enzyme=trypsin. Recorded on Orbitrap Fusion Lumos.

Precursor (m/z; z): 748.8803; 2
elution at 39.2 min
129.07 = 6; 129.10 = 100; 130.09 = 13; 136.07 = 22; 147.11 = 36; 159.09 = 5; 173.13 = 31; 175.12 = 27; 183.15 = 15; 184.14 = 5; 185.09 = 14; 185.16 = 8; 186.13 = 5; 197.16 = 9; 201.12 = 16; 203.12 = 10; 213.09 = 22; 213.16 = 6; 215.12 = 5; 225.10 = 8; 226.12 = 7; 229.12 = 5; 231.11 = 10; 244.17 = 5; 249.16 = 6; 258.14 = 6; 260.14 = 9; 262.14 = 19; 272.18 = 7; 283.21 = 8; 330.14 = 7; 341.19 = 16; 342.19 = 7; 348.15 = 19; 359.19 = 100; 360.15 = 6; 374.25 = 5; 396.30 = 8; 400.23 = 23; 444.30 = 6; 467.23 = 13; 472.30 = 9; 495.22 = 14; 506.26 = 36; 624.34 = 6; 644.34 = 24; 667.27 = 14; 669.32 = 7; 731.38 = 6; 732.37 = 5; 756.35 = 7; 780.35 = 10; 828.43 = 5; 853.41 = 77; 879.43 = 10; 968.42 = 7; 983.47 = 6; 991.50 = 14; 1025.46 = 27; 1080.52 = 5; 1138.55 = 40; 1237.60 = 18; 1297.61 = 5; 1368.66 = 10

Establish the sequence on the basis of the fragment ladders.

The precursor m/z of 748.8803 at charge 2+ translates to a neutral mass of 1495.746 Da.

y series, C-terminal end first, starting from the mass of water plus a proton (19.018):
y1 147.11: +128.09 = K
y2 262.14: +115.03 = D
y3 359.19: +97.05 = P
y4 506.26: +147.07 = F
y5 669.32: +163.06 = Y
y6 756.35: +87.03 = S
y7 853.41: +97.06 = P
y8 968.42: +115.01 = D
y9 1025.46: +57.04 = G
y11 1237.60: +212.14 = a gap that could be L/I + V
Step from the last y ion to MH+: 259.15 = a gap that could be K + M

Stepping through the b ions from the N-terminus, beginning from a proton (1.007):
b2 260.14: +259.13 = a gap that could be K + M
b4 472.30: +212.16 = a gap that could be L/I + V
b6 644.34: +172.04 = a gap that could be D + G
b8 828.43: +184.09 = a gap that could be P + S
b9 991.50: +163.07 = Y

Reading, N- to C-terminus: [gap 259.13][gap 212.16]GDPSYFPDK (unresolved stretches are given as masses).

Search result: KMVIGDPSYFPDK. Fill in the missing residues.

259.13 = KM (calculated 259.135)
212.16 = VI (calculated 212.152)
Calculated mass 1495.738 Da; observed 1495.746 Da.

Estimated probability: 0.99
Annotated peaks: 147.11 = y1+, 262.14 = y2+, 359.19 = y3+, 506.26 = y4+, 669.32 = y5+, 756.35 = y6+, 853.41 = y7+, 968.42 = y8+, 1025.46 = y9+, 1237.60 = y11+, 1368.66 = y12+, 260.14 = b2+, 472.30 = b4+, 644.34 = b6+, 828.43 = b8+, 991.50 = b9+, 1138.55 = b10+, 129.10 = y1-H2O+, 130.09 = y1-NH3+, 342.19 = b3-NH3+, 444.30 = a4+, 185.09 = internal PS, 185.16 = internal VI-CO, 203.12 = internal MV-CO, 213.09 = internal DP, 213.16 = internal VI, 231.11 = internal MV, 348.15 = internal PSY, 360.15 = internal FPD, 495.22 = internal PSYF, 136.07 = imm. Y